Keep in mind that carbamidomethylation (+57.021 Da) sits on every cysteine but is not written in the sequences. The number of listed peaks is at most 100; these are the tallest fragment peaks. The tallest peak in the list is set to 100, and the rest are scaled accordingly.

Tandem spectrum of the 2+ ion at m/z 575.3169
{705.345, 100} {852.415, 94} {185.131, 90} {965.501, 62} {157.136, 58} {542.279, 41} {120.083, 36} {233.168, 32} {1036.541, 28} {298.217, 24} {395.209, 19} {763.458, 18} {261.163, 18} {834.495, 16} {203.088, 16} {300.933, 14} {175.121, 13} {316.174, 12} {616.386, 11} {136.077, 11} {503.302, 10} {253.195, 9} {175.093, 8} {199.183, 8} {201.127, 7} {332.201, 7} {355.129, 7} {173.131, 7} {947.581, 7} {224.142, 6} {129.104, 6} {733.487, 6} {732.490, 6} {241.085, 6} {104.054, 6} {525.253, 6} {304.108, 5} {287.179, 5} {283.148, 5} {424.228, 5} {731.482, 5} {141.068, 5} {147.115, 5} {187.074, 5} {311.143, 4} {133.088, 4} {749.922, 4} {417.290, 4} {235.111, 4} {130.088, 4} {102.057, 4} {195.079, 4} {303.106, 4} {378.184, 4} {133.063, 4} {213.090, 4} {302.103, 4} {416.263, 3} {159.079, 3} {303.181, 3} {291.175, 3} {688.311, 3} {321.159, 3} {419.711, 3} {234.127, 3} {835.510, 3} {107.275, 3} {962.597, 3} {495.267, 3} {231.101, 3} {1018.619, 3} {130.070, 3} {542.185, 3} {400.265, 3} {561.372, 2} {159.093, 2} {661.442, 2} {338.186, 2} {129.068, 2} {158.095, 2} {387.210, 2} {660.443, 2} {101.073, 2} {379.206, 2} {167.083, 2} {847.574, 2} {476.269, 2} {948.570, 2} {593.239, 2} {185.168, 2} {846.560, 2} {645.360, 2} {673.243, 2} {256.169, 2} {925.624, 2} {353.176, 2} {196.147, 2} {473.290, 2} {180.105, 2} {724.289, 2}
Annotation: y1 +R = 175.121, y2 +Y = 338.186, y3 +G = 395.209, y4 +F = 542.279, y5 +Y = 705.345, y5++ = 353.176, y6 +F = 852.415, y7 +L = 965.501, y8 +A = 1036.541, b2 +LA = 185.131, b3 +L = 298.217, y1-NH3 = 158.095, y2-NH3 = 321.159, y3-NH3 = 378.184, y4-NH3 = 525.253, a2 = 157.136, int. LF-CO = 233.168, int. LF = 261.163, int. FY-CO = 283.148, int. FY = 311.143, int. ALF = 332.201, int. LFY = 424.228, int. ALFY = 495.267, imm F = 120.083, imm Y = 136.077
Peptide call: LALFYFGYR
P(correct): 0.99
Mods: none; Formula: C59H80N12O12; Mass error: +15.1 ppm; Intensity explained: 66%; Bond coverage: 8 of 8; Precursor neutral mass: 1148.619 Da; Residues the ladder does not order: none

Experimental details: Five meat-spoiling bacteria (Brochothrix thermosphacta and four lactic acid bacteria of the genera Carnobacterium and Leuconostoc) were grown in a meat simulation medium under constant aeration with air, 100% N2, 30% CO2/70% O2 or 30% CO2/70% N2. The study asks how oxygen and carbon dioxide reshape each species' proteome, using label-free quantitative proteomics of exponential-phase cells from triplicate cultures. The sample: material: bacterial cells; medium: meat simulation medium; time: exponential growth phase. The proteins had been digested by trypsin. Acquisition: HCD on Q Exactive HF-X.